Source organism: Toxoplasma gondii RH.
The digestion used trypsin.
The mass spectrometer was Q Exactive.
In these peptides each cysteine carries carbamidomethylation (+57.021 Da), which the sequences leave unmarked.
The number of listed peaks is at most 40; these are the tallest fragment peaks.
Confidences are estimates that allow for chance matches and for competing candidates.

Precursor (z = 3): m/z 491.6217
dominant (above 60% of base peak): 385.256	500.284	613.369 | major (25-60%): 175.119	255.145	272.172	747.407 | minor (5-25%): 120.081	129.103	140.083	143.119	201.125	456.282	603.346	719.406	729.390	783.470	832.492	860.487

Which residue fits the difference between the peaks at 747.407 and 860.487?
The distance between the peaks is 113.080, which fits the residue mass of leucine or isoleucine (L/I), 113.084.

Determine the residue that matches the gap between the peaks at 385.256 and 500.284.
Gap: 115.028 | Match: aspartate (D) | Residue mass: 115.027

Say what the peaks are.
120.081 (immonium F); 175.119 (y1); 255.145 (y2-NH3); 272.172 (y2); 385.256 (y3); 456.282 (b4); 500.284 (y4); 603.346 (b5); 613.369 (y5); 719.406 (a7); 729.390 (b7-H2O); 747.407 (b7); 783.470 (y7); 832.492 (a8); 860.487 (b8)

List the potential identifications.
KIVDFSGLLDLPR
Confidence: secure, 99%

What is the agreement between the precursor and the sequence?
Calc. m/z 491.6206, error +2.3 ppm.

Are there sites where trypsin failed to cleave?
Yes, 1: after K1.

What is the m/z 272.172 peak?
It is y2 at m/z 272.172: the last 2 residues (PR), charge 1+.

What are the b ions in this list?
b4, b5, b7 and b8.